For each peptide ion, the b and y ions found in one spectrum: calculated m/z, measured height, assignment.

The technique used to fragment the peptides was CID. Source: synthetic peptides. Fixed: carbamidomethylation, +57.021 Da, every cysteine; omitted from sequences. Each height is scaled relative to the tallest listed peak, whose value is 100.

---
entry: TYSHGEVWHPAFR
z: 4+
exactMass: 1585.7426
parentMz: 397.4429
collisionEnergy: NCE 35
mz_values: [175.12,197.12,245.64,265.12,273.62,304.83,314.17,322.19,338.14,347.85,352.15,366.50,366.85,387.67,393.22,407.21,412.54,422.53,441.55,456.75,471.55,480.71,489.21,490.28,495.91,521.27,546.23,549.78,618.31,627.34,661.82,675.27,774.34,813.42,912.48,960.42]
intensity_values: [1,1,20,3,1,1,1,1,1,1,1,4,4,1,1,2,9,1,100,3,1,2,1,14,79,1,1,13,1,1,1,1,1,1,1,1]
label: ["y_1","y_3²⁺","y_4²⁺","b_2","b_5²⁺","y_7³⁺","y_5²⁺","y_2","b_6²⁺","y_8³⁺","b_3","b_9³⁺","y_9³⁺","b_7²⁺","y_3","y_6²⁺","y_10³⁺","b_11³⁺","y_11³⁺","y_7²⁺","b_12³⁺","b_8²⁺","b_4","y_4","y_12³⁺","y_8²⁺","b_5","y_9²⁺","y_10²⁺","y_5","y_11²⁺","b_6","b_7","y_6","y_7","b_8"]

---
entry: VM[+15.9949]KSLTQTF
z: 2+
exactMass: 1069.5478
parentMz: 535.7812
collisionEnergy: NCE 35
mz_values: [166.09,247.11,267.13,288.16,375.21,395.19,402.72,412.73,453.24,462.24,486.25,496.24,575.32,609.32,676.37,696.36,804.43,824.45,905.48,971.49]
intensity_values: [20,6,19,1,2,9,5,3,100,10,6,9,9,2,6,3,18,17,8,1]
label: ["y_1","b_2","y_2","b_5²⁺","b_3","y_3","b_7²⁺","y_7²⁺","b_8²⁺","b_4","y_8²⁺","y_4","b_5","y_5","b_6","y_6","b_7","y_7","b_8","y_8"]

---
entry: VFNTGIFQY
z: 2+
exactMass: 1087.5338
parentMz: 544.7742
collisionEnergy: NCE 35
mz_values: [182.08,247.14,310.14,361.19,457.21,462.23,519.26,570.29,627.31,632.34,728.36,779.41,842.40,907.47]
intensity_values: [68,1,7,4,100,4,2,1,2,78,8,5,1,20]
label: ["y_1","b_2","y_2","b_3","y_3","b_4","b_5","y_4","y_5","b_6","y_6","b_7","y_7","b_8"]

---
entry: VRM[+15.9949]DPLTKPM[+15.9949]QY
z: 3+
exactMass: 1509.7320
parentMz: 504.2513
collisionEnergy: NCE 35
mz_values: [182.08,202.11,256.18,259.62,308.15,310.14,341.67,364.69,392.19,415.22,457.18,479.26,497.26,518.24,527.79,554.23,601.31,615.29,628.29,665.34,682.32,706.34,728.38,783.37,829.42,896.45,993.51]
intensity_values: [12,1,1,2,9,4,6,65,9,9,20,17,7,19,2,9,19,14,1,100,10,1,5,33,3,1,1]
label: ["y_1","b_3²⁺","b_2","b_4²⁺","b_5²⁺","y_2","y_5²⁺","b_6²⁺","y_6²⁺","b_7²⁺","y_3","b_8²⁺","y_8²⁺","b_4","b_9²⁺","y_4","b_10²⁺","b_5","y_10²⁺","b_11²⁺","y_5","y_11²⁺","b_6","y_6","b_7","y_7","y_8"]

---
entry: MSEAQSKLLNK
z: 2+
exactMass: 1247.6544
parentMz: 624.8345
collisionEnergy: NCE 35
mz_values: [219.08,261.16,308.21,348.12,374.24,419.16,438.22,451.28,487.32,515.80,547.22,551.78,559.31,615.42,634.25,702.45,762.35,830.51,875.43,901.55,988.51,1030.59,1102.56,1117.62]
intensity_values: [3,8,1,4,9,5,1,7,11,19,5,6,22,100,2,17,4,12,9,12,17,5,11,4]
label: ["b_2","y_2","y_5²⁺","b_3","y_3","b_4","b_8²⁺","y_8²⁺","y_4","y_9²⁺","b_5","b_10²⁺","y_10²⁺","y_5","b_6","y_6","b_7","y_7","b_8","y_8","b_9","y_9","b_10","y_10"]

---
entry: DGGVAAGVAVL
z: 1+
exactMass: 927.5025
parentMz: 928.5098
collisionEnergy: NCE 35
mz_values: [302.21,329.15,400.18,401.28,458.30,471.22,528.24,529.33,600.37,627.31,698.35,699.44,756.46,797.42,813.48]
intensity_values: [1,1,1,1,1,3,3,3,3,22,37,2,1,100,1]
label: ["y_3","b_4","b_5","y_4","y_5","b_6","b_7","y_6","y_7","b_8","b_9","y_8","y_9","b_10","y_10"]

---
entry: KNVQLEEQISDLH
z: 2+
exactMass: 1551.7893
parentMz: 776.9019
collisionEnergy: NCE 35
mz_values: [243.15,269.16,342.21,384.19,421.21,421.22,470.27,471.22,485.25,485.73,541.80,542.27,583.36,584.30,585.31,606.30,642.83,655.83,699.37,712.36,712.40,841.41,841.44,969.50,970.45,1082.58,1083.53,1169.62,1211.59,1284.64,1310.66,1397.73,1424.70]
intensity_values: [3,33,11,11,1,1,7,37,3,3,4,4,16,24,6,4,7,1,3,38,38,59,59,22,60,45,70,13,18,80,26,100,28]
label: ["b_2","y_2","b_3","y_3","y_7²⁺","b_7²⁺","b_4","y_4","b_8²⁺","y_8²⁺","b_9²⁺","y_9²⁺","b_5","y_5","b_10²⁺","y_10²⁺","b_11²⁺","y_11²⁺","b_12²⁺","y_6","b_6","y_7","b_7","b_8","y_8","b_9","y_9","b_10","y_10","b_11","y_11","b_12","y_12"]

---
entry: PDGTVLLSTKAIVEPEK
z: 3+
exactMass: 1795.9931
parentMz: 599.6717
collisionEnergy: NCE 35
mz_values: [187.11,213.09,270.11,276.16,301.16,371.16,373.21,457.27,470.22,502.25,542.31,551.31,583.31,601.32,607.85,664.40,696.39,712.90,713.93,714.40,761.43,764.45,783.42,785.44,792.96,825.95,850.48,884.47,913.54,1012.57,1014.58,1083.60,1101.61,1196.69,1214.70,1295.76,1327.78,1424.80,1426.85]
intensity_values: [1,10,5,2,1,6,42,7,8,12,13,18,21,1,4,29,12,6,26,39,3,11,3,50,100,3,86,2,5,3,3,5,4,2,2,1,1,1,1]
label: ["y_3²⁺","b_2","b_3","y_2","y_5²⁺","b_4","y_3","y_8²⁺","b_5","y_4","b_11²⁺","y_10²⁺","b_6","y_5","y_11²⁺","y_12²⁺","b_7","b_14²⁺","y_13²⁺","y_6","b_15²⁺","y_14²⁺","b_8","y_7","y_15²⁺","b_16²⁺","y_16²⁺","b_9","y_8","b_10","y_9","b_11","y_10","b_12","y_11","b_13","y_12","b_14","y_13"]